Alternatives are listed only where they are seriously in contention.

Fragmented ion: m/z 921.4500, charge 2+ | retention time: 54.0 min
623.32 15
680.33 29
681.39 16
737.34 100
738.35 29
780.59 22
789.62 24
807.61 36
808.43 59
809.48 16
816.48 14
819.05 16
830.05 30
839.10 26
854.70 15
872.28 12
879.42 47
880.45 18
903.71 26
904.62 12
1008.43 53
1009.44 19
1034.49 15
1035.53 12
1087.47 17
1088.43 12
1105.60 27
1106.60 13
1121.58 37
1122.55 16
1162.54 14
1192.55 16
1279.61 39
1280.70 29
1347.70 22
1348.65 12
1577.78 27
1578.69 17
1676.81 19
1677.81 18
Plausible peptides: {"FSASAVSAIEAAGGKTEVM[Oxidation]": 0.99}
Modifications: oxidation on M19
Theoretical neutral mass: 1840.8877 Da
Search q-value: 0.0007
Observed mass: 1840.885 Da
Labelled peaks:
623.32 15 y5
680.33 29 y6
681.39 16 y6 isotope
737.34 100 y7
738.35 29 y7 isotope
780.59 22 n/a
789.62 24 b17(2+)
807.61 36 n/a
808.43 59 y8
809.48 16 y8 isotope
816.48 14 b9-H2O
819.05 16 n/a
830.05 30 n/a
839.10 26 b18(2+) or y18-H2O(2+)
854.70 15 n/a
872.28 12 n/a
879.42 47 y9
880.45 18 y9 isotope
903.71 26 n/a
904.62 12 n/a
1008.43 53 y10
1009.44 19 y10 isotope
1034.49 15 b11
1035.53 12 b11 isotope
1087.47 17 b12-H2O
1088.43 12 b12-H2O isotope
1105.60 27 b12
1106.60 13 b12 isotope
1121.58 37 y11
1122.55 16 y11 isotope
1162.54 14 b13
1192.55 16 y12
1279.61 39 y13
1280.70 29 y13 isotope
1347.70 22 b15
1348.65 12 b15 isotope
1577.78 27 b17
1578.69 17 b17 isotope
1676.81 19 b18
1677.81 18 n/a

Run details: Digest: trypsin. The instrument was LTQ Orbitrap Velos, and the fragmentation method was CID. MS2 resolution: low (0.5 m/z tolerance).